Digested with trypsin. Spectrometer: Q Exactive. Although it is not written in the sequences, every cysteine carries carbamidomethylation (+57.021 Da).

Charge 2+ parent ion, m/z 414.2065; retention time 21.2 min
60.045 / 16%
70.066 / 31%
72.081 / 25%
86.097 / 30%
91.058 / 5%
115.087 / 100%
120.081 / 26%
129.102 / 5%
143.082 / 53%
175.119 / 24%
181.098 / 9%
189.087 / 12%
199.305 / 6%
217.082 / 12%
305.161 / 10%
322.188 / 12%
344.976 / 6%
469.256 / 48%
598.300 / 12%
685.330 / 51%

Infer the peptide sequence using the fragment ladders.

The precursor sits at m/z 414.2065 with charge 2+, so the neutral mass is 826.398 Da.

Reading the y ions from the C-terminus, with water plus a proton (19.018) as the start:
y1 175.119: +156.101 = R
y2 322.188: +147.069 = F
y3 469.256: +147.068 = F
y4 598.300: +129.044 = E
y5 685.330: +87.030 = S
What is left from the last y ion to MH+: 142.08 = maybe A + A

That gives <gap 142.08>SEFFR; these steps do not settle the rest.

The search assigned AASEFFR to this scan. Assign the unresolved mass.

142.08 Da is AA, whose residues add up to 142.074.
Total: 826.397 Da calculated, 826.398 Da from the precursor.

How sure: 0.99
Ion assignments: 60.045 = imm(S) | 115.087 = a2+ | 120.081 = imm(F) | 143.082 = b2+ | 175.119 = y1+ | 189.087 = internal-SE-CO | 217.082 = internal-SE | 305.161 = y2-NH3+ | 322.188 = y2+ | 469.256 = y3+ | 598.300 = y4+ | 685.330 = y5+